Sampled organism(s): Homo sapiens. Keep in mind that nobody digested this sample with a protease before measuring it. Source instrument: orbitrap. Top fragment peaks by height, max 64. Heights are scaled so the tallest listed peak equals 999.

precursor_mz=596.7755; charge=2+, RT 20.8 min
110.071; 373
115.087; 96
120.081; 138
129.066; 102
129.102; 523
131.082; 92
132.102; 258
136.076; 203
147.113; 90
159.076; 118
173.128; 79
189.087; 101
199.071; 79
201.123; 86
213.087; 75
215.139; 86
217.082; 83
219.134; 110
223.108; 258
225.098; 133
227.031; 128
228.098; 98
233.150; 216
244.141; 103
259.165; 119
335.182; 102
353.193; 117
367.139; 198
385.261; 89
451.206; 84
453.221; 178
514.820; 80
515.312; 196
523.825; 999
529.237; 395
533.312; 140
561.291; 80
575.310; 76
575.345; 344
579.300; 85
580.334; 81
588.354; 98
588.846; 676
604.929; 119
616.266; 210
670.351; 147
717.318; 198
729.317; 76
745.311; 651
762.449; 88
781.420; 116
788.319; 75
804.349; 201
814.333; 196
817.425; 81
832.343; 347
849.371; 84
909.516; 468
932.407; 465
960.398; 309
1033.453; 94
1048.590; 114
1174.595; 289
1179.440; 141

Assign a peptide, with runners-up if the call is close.
  REQDSESQTL - 0.99

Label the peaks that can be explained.
132.102 (y1), 233.150 (y2), 529.237 (b4), 616.266 (b5), 745.311 (b6), 832.343 (b7), 960.398 (b8), 215.139 (y2-18), 814.333 (b7-18), 717.318 (a6), 804.349 (a7), 932.407 (a8)

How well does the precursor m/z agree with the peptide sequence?
Error -0.3 ppm vs. calculated m/z 596.7757.